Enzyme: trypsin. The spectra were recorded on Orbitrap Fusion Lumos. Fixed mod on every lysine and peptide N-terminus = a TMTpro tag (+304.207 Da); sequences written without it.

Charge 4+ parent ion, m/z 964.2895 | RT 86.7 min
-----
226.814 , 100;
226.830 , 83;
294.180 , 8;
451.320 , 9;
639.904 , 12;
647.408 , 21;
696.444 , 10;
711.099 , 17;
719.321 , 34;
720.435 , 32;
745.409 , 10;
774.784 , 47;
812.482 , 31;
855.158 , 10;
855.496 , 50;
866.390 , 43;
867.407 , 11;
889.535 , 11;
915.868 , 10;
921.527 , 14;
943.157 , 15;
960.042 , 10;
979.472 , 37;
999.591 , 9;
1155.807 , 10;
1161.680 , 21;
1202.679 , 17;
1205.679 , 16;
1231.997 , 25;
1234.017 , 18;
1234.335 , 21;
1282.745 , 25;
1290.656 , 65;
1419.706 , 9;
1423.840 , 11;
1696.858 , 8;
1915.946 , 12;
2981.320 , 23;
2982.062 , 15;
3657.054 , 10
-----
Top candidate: KLLEGELKDGYYLEPTILFGQNNMR
Chance of being right: 90%
Elemental formula: C157[13C]21H284N36[15N]6O49S | Calculated monoisotopic mass: 3853.1270 Da | Mass error: +0.5 ppm | Explained intensity: 48% | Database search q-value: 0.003
Assignments:
mz,ion
719.321,y6
866.390,y7
979.472,y8
1290.656,y11
1419.706,y12
1915.946,y16
639.904,b6++
696.444,b7++
720.435,b11+++
1161.680,b12++
774.784,b12+++
812.482,b13+++
1282.745,b14++
855.496,b14+++
921.527,b16+++
960.042,precursor-NH3++++